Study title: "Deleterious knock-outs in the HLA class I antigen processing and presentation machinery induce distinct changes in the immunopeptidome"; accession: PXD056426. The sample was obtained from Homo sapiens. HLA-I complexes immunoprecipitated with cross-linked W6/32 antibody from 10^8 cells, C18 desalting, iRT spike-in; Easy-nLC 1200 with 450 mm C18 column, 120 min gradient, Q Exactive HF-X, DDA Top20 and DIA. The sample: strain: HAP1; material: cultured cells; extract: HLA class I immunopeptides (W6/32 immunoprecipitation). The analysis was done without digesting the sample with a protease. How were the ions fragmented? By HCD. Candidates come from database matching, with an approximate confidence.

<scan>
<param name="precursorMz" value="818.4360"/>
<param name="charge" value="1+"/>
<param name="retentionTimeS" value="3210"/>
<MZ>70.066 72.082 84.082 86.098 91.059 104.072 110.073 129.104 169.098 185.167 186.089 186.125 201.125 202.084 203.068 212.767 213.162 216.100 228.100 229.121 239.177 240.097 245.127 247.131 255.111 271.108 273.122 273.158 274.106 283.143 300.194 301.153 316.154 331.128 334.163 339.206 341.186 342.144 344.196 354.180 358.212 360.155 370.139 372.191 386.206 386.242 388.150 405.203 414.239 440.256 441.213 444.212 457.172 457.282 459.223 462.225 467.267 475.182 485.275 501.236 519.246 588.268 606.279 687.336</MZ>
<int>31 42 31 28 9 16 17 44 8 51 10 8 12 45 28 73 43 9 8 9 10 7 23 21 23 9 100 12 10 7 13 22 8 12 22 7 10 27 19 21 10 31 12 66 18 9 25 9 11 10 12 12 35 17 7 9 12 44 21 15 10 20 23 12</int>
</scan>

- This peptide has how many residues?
  Peptide length = 9 residues.

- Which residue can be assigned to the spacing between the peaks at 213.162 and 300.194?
  The match is serine (S): gap 87.032, residue mass 87.032.

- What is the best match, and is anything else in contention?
  VISGGASDL
Estimated probability: 0.99

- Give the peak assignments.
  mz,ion
72.082,immonium V
86.098,immonium L/I
185.167,a2
186.089,int. GGA
202.084,int. SGG
213.162,b2
216.100,int. GAS
229.121,y2-H2O
247.131,y2
273.122,int. SGGA
274.106,int. ASD
300.194,b3
316.154,y3-H2O
331.128,int. GASD
334.163,y3
339.206,b4-H2O
386.242,a5
405.203,y4
414.239,b5
444.212,y5-H2O
457.282,a6
462.225,y5
467.267,b6-H2O
485.275,b6
501.236,y6-H2O
519.246,y6
588.268,y7-H2O
606.279,y7
687.336,b8

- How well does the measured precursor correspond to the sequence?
  From the calculated m/z, 818.4254, an error of +12.9 ppm follows.

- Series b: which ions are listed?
  b2, b3, b5, b6 and b8.